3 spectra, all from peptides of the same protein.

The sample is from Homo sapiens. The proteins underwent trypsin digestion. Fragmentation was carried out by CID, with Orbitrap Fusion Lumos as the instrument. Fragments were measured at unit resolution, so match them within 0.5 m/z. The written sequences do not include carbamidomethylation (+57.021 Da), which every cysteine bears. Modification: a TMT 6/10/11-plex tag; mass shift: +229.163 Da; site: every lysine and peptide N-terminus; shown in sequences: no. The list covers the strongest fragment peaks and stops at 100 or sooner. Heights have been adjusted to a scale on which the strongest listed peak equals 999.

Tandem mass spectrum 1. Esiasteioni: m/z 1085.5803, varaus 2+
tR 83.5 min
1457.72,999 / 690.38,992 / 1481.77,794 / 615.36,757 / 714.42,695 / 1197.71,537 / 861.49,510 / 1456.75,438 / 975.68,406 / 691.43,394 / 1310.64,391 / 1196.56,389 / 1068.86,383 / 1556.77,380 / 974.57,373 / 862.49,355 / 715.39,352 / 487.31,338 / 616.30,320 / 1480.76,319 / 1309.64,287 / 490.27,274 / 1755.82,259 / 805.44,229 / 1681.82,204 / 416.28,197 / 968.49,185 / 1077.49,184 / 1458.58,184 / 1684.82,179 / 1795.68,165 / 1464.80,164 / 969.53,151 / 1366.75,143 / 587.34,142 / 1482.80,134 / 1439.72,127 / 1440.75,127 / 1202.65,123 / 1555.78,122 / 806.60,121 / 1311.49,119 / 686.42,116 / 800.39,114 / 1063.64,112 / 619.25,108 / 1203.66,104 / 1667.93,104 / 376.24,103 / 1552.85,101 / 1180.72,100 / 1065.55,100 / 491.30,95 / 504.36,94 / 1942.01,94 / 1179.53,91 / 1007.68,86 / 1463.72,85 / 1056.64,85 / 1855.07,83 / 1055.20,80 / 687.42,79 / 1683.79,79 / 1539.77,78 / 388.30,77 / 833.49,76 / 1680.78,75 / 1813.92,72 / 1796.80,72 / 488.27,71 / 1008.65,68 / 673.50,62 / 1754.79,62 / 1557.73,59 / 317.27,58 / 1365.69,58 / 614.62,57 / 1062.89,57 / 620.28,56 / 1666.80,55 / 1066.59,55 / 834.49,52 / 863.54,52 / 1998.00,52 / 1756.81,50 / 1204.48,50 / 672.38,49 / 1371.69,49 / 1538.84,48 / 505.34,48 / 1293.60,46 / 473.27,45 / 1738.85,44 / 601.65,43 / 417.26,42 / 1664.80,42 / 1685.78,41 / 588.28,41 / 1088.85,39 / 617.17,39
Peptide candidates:
- SVAQVFLNNYDAENK 99%
Annotation:
317.27,b1
376.24,y1
388.30,a2
416.28,b2
417.26,b2+i
473.27,y2-NH3
487.31,b3
488.27,b3+i
490.27,y2
491.30,y2+i
587.34,a4
615.36,b4
616.30,b4+i
619.25,y3
620.28,y3+i
672.38,y4-H2O
673.50,y4-NH3
686.42,a5
690.38,y4
691.43,y4+i
714.42,b5
715.39,b5+i
805.44,y5
806.60,y5+i
833.49,a6
861.49,b6
862.49,b6+i
968.49,y6
974.57,b7
1065.55,y7-NH3
1066.59,y7-NH3+i
1179.53,y8-NH3
1196.56,y8
1202.65,b9
1203.66,b9+i
1309.64,y9
1365.69,b10
1439.72,y10-NH3
1440.75,y10-NH3+i
1456.75,y10
1463.72,b11-NH3
1480.76,b11
1538.84,y11-NH3
1555.78,y11
1666.80,y12-NH3
1680.78,b13
1683.79,y12
1754.79,y13

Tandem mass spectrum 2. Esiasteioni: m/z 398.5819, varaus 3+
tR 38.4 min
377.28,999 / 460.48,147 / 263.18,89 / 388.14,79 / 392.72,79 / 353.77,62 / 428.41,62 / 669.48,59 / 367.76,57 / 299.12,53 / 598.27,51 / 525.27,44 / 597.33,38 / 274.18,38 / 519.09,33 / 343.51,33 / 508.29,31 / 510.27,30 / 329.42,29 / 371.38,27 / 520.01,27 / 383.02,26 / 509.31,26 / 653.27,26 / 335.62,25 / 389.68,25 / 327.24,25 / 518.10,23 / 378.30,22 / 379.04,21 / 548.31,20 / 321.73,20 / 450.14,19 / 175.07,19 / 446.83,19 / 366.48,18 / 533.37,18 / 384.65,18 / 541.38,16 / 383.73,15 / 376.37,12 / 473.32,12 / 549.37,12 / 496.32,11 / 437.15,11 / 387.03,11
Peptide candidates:
- VVLGAHNVR 99%
Annotation:
263.18,y4(2+)
274.18,y2
327.24,y6(2+)
329.42,b1
388.14,y3
428.41,b2
460.48,b7(2+)
510.27,b8(2+)
525.27,y4
598.27,b4
653.27,y6
669.48,b5

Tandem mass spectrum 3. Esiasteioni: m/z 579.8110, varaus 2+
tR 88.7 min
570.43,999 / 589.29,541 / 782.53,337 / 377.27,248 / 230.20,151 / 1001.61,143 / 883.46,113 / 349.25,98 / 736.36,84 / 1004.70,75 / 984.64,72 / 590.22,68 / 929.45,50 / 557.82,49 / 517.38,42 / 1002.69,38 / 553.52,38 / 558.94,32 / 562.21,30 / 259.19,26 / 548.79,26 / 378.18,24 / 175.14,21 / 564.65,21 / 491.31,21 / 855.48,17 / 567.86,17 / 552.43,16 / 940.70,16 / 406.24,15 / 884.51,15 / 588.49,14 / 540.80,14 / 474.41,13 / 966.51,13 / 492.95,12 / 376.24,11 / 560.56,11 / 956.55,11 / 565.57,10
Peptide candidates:
- FPDFFTR 99%
Annotation:
175.14,y1
259.19,y2-NH3
349.25,a1
377.27,b1
378.18,b1+i
570.43,y4
589.29,b3
590.22,b3+i
736.36,b4
782.53,y6
883.46,b5
884.51,b5+i
984.64,b6

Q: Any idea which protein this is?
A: Myeloblastin (PRTN3, P24158).

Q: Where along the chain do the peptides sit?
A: VVLGAHNVR (83-91), SVAQVFLNNYDAENK (101-115), FPDFFTR (229-235).

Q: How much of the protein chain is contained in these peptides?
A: 12% coverage, from 31 of 256 residues.